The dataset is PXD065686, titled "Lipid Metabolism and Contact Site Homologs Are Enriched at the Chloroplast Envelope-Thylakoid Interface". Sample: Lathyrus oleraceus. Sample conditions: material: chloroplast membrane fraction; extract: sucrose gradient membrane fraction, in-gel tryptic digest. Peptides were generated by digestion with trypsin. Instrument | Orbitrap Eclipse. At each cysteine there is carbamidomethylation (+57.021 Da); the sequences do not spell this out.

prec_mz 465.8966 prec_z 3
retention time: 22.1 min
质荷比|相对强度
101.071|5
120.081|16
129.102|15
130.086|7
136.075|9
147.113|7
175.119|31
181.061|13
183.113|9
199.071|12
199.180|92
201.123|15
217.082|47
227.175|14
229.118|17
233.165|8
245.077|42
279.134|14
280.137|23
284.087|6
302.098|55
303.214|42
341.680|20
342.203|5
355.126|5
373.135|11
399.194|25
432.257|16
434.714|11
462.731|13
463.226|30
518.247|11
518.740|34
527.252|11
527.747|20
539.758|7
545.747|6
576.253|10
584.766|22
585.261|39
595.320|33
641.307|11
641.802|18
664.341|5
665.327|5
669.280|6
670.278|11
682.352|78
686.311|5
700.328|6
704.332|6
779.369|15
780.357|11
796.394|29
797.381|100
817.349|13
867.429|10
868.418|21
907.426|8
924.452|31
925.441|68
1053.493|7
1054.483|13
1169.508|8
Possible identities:
1. ILDEGAN(deam)SYEKR [0.99]
Calculated mass: 1394.6678 Da | Mass error: +0.1 ppm | Intensity explained: 74% | Cleavages seen: 11 of 11 | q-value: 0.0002 | Species: Pisum sativum | Neutral mass: 1394.668 Da | Residues the ladder does not order: none
Fragment assignments:
mz,ion
136.075,imm(Y)
175.119,y1
199.180,a2
201.123,int(LD-CO)
217.082,int(DE-CO)
227.175,b2
229.118,int(LD)
245.077,int(DE)
284.087,int(DEG-H2O)
302.098,int(DEG)
303.214,y2
341.680,y5++
342.203,b3
373.135,int(DEGA)
399.194,y6++
432.257,y3
434.714,y7++
463.226,y8++
518.740,y9-H2O++
527.747,y9++
576.253,y10-H2O++
585.261,y10++
595.320,y4
641.802,y11++
664.341,y5-H2O
665.327,y5-NH3
682.352,y5
779.369,y6-H2O
780.357,y6-NH3
797.381,y6
868.418,y7
907.426,y8-H2O
925.441,y8
1054.483,y9
1169.508,y10